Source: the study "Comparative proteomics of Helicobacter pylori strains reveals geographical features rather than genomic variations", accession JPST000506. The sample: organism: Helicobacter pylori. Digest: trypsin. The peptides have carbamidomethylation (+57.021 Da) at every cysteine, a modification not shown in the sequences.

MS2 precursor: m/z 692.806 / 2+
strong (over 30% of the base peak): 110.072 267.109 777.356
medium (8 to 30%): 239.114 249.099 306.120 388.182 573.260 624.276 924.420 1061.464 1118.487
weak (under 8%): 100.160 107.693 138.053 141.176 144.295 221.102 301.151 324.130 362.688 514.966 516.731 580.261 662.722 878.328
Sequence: HEGHFGFNASN(-17.03)GK - 70%
Fragment ions: 301.151 y3+, 388.182 y4+, 573.260 y6+, 777.356 y8+, 924.420 y9+, 624.276 y12++, 267.109 b2+, 324.130 b3+, 249.099 b2-H2O+, 306.120 b3-H2O+, 239.114 a2+, 110.072 Imm-H